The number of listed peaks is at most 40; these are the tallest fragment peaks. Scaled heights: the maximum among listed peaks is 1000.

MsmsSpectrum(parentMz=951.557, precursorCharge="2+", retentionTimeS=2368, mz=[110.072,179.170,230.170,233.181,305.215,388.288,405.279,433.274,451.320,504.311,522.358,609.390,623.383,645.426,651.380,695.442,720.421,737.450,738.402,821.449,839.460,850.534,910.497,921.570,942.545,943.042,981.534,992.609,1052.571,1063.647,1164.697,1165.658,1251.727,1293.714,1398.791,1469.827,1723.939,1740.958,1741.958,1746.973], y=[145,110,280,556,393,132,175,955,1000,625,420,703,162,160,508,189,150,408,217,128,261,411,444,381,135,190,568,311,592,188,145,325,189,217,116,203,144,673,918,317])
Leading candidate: [TMTpro]-QAFSTAAALQSAK[TMTpro]
Probability: 99%
Calculated mass: 1901.0868 Da | Intensity explained: 73% | Bonds covered: 12 of 12 | Species: Homo sapiens | Residues the ladder does not order: none
Labelled peaks: 451.320 [y1]; 433.274 [b1]; 609.390 [y3]; 504.311 [b2]; 1052.571 [b8]; 981.534 [b7]; 651.380 [b3]; 910.497 [b6]; 522.358 [y2]; 850.534 [y5]; 737.450 [y4]; 305.215 [tag ion]; 921.570 [y6]; 1165.658 [b9]; 992.609 [y7]; 839.460 [b5]; 1293.714 [b10]; 1469.827 [y12]; 943.042 [precursor-NH3²⁺]; 1251.727 [y10]; 1063.647 [y8]; 405.279 [a1]; 623.383 [a3]; 720.421 [y4-NH3]; 1164.697 [y9]; 942.545 [precursor-H2O²⁺]; 821.449 [b5-H2O]; 1398.791 [y11]

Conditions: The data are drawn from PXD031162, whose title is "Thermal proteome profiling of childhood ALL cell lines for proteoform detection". The analysed material came from Homo sapiens. Experimental condition: material: cells; health: childhood B cell precursor acute lymphoblastic leukemia; extract: soluble protein after heat treatment; fraction: 57. Protease for the digest: trypsin. Instrument used: Q Exactive HF. Fragmentation used: HCD.